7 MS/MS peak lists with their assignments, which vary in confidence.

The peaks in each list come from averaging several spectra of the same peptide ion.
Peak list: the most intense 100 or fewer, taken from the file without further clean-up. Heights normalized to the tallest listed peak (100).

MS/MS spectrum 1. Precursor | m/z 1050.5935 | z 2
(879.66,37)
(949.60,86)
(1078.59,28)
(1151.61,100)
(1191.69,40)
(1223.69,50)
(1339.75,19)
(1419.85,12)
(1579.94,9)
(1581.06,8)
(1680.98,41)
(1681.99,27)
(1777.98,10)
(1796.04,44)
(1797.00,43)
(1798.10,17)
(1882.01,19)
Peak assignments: 949.60 [y7], 1078.59 [y8], 1191.69 [y9], 1579.94 [y13], 1680.98 [y14], 1151.61 [b8], 1581.06 [y13 isotope], 1681.99 [y14 isotope]
Candidates, best first:
1) [iTRAQ8plex]-DTGALFLEAPVSGSK[iTRAQ8plex] (prob. 0.90)
Elemental formula: C80[13C]14H154N22[15N]2O29
From protein: Glyoxylate/succinic semialdehyde reductase 2, chloroplastic (GLYR2, F4I907)
Protein positions: 176-190

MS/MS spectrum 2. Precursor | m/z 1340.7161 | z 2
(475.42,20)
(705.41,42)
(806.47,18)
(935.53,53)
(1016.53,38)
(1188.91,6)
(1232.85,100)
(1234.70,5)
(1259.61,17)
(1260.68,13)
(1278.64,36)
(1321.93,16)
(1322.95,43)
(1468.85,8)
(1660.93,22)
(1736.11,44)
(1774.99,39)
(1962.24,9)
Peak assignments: 1016.53 [y10], 475.42 [b2], 705.41 [b4], 806.47 [b5], 935.53 [b6], 1736.11 [b11], 1468.85 [a8]
Candidates, best first:
1) [iTRAQ8plex]-AVTETEEK[iTRAQ8plex]PAALDPSSEAAR (prob. 0.90)
Elemental formula: C100[13C]14H190N30[15N]2O41
From protein: Small ribosomal subunit protein cS22 (PSRP2, Q8VYM4)
Protein positions: 57-76

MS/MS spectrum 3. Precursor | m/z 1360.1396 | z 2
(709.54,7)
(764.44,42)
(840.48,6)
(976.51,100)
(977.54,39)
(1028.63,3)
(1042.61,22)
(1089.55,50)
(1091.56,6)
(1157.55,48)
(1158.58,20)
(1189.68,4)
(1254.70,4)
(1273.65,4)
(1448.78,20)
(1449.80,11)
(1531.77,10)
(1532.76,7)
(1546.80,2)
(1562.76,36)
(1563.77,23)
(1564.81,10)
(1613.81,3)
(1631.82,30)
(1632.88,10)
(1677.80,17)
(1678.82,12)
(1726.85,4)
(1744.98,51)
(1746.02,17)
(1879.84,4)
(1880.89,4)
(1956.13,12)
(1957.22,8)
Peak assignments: 764.44 [y6], 976.51 [y8], 1089.55 [y9], 1448.78 [y12], 1562.76 [y13], 1677.80 [y14], 1879.84 [y16], 709.54 [b3], 840.48 [b4], 1042.61 [b6], 1157.55 [b7], 1531.77 [b10], 1956.13 [b14], 1254.70 [b8-17], 1613.81 [b11-17], 1726.85 [b12-17], 977.54 [y8 isotope], 1158.58 [b7 isotope], 1449.80 [y12 isotope], 1532.76 [b10 isotope], 1563.77 [y13 isotope], 1678.82 [y14 isotope], 1880.89 [y16 isotope], 1957.22 [b14 isotope]
Candidates, best first:
1) [iTRAQ8plex]-YLQMSDDNPYVIPDMEPTMR (prob. 0.90)
Elemental formula: C111[13C]7H183N28[15N]O38S3

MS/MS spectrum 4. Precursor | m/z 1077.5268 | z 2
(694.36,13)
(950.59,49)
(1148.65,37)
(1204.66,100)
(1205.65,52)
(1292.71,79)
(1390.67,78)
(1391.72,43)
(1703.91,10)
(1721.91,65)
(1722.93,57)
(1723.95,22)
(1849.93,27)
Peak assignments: 694.36 [y6], 1204.66 [y12], 1390.67 [y14], 1721.91 [y17], 950.59 [b6], 1703.91 [y17-18], 1205.65 [y12 isotope], 1391.72 [y14 isotope], 1722.93 [y17 isotope]
Candidates, best first:
1) [iTRAQ8plex]-QTTEVSGPSAPTSSETDR (prob. 0.60)

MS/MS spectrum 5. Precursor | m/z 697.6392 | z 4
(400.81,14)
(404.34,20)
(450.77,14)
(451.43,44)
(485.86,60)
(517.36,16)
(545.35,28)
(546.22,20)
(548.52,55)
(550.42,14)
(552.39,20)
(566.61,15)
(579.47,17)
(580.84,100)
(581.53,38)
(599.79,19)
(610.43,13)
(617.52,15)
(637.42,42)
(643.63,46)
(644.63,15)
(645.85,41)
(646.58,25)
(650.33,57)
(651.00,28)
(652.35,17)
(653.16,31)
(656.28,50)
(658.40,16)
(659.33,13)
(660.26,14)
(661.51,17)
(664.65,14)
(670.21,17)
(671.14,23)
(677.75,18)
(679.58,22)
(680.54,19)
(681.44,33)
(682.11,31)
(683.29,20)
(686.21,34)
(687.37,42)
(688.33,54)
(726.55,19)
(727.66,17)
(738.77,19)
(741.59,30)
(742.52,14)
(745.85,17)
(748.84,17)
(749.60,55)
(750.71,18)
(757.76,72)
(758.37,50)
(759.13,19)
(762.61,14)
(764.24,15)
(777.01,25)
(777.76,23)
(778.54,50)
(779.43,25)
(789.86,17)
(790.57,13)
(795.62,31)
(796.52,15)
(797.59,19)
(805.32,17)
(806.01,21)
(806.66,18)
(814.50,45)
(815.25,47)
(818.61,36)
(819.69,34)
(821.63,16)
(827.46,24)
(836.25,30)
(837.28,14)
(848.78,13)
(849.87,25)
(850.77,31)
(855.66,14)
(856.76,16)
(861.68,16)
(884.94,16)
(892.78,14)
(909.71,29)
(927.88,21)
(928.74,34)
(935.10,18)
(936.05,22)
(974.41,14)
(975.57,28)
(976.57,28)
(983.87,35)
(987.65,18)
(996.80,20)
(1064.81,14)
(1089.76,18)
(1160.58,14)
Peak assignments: 451.43 [y1], 548.52 [y2], 855.66 [y5], 758.37 [y11^2], 814.50 [y12^2], 849.87 [y13^2], 404.34 [b1], 517.36 [b2], 861.68 [b6], 976.57 [b7], 1089.76 [b8], 637.42 [b10^2], 909.71 [b15^2], 661.51 [y3 or b4], 795.62 [b13^2 or y20^3]
Candidates, best first:
1) [iTRAQ8plex]-VLGSVTDLALDNSVEN[Deamidated]GHLPK[iTRAQ8plex] (prob. 0.99)
Elemental formula: C108[13C]14H203N31[15N]2O40
From protein: Bifunctional aspartokinase/homoserine dehydrogenase 1, chloroplastic (AKHSDH1, Q9SA18)
Protein positions: 60-80

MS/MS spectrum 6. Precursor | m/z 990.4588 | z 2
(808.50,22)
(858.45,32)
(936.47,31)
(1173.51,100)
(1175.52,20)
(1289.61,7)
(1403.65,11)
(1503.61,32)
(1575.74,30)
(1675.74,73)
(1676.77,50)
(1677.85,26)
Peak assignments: 858.45 [y7], 1173.51 [y10], 1503.61 [y13], 936.47 [b6]
Candidates, best first:
1) [iTRAQ8plex]-TATNDESVC[Carbamidomethyl]TMFGSR (prob. 0.90)
Elemental formula: C73[13C]7H130N23[15N]O30S2
From protein: Glutamate decarboxylase 2 (GAD2, Q42472)
Protein positions: 6-20

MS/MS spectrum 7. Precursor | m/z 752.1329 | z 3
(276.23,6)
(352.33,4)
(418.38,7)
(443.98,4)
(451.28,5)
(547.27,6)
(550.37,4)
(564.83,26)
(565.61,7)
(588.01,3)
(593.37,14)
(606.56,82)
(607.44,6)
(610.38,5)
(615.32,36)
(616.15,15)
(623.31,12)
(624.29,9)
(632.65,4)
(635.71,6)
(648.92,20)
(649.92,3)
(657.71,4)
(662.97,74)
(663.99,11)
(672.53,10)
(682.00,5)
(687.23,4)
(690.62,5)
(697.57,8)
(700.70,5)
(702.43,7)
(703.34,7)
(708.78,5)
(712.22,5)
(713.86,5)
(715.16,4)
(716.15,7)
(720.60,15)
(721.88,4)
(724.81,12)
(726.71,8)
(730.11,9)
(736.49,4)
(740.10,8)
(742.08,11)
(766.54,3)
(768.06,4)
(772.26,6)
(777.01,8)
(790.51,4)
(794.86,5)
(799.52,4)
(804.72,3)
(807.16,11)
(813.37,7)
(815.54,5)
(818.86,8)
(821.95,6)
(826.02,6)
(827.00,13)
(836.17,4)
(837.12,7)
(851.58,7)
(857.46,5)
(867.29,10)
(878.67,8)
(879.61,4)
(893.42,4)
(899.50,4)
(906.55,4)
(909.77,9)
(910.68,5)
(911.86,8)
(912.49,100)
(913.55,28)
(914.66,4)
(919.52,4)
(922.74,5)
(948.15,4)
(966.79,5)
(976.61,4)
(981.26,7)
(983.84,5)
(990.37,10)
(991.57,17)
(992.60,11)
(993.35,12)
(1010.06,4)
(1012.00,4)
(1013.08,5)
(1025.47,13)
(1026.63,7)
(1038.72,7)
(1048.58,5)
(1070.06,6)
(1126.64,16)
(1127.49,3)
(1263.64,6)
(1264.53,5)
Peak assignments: 276.23 [y2], 702.43 [y6], 815.54 [y7], 912.49 [y8], 1025.47 [y9], 1126.64 [y10], 1263.64 [y11], 418.38 [b1], 878.67 [b5], 991.57 [b6], 564.83 [b7^2], 615.32 [b8^2], 720.60 [b10^2], 827.00 [b12^2], 990.37 [b15^2], 623.31 [y11-18^2], 606.56 [b8-18^2], 662.97 [b9-18^2], 867.29 [b13-18^2], 879.61 [b5 isotope], 913.55 [y8 isotope], 992.60 [b6 isotope], 1026.63 [y9 isotope], 1127.49 [y10 isotope], 1264.53 [y11 isotope]
Candidates, best first:
1) [iTRAQ8plex]-LFLSILHTIPLVVVETR (prob. 0.99)
Elemental formula: C100[13C]7H180N25[15N]O26
From protein: Coatomer subunit alpha-1 (At1g62020, Q94A40)
Protein positions: 1024-1040

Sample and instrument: This one is from Arabidopsis thaliana. Method used for fragmentation: CID. Fragments were measured at unit resolution, so match them within 0.5 m/z.